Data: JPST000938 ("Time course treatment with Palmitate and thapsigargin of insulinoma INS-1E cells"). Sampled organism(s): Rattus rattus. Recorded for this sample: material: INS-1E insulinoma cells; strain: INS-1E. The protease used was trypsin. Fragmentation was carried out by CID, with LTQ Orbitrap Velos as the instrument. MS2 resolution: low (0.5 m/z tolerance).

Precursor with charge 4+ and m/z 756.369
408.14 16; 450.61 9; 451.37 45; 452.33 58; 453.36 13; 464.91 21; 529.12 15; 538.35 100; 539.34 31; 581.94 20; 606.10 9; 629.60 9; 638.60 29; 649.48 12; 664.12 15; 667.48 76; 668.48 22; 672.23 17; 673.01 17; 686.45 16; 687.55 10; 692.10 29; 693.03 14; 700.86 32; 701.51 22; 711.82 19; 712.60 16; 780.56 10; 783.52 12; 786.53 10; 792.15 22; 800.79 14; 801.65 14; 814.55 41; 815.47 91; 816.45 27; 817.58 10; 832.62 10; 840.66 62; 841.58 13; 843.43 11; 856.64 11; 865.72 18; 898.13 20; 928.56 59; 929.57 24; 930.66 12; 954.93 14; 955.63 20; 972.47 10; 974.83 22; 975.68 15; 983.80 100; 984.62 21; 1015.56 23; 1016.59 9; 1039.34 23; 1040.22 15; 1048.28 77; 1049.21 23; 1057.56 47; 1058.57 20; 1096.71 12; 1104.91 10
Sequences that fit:
1. (+304.21)-FSM(+15.99)ELEGNDGLSFIM(+15.99)SNFESK(+304.21) 0.99
Calculated mass: 3021.4561 Da
Backbone bonds with an ion: 14 of 20
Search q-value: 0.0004
Stretches of unproven order: S2-M3, L5-E6, L11-I14, S16-N17
Labelled peaks:
451.37	y1
452.33	b1
453.36	b1 isotope
464.91	y5++ or b5++
538.35	y2
581.94	y7++
667.48	y3
668.48	y3 isotope
686.45	b3
700.86	b10++
814.55	y4
815.47	b4
816.45	b4 isotope
840.66	y12++
898.13	y13++
928.56	y5 or b5
954.93	y14++
983.80	y15++
1015.56	y6
1016.59	y6 isotope
1048.28	y16++ or b16++
1057.56	b6
1058.57	b6 isotope
1104.91	y17++ or b17++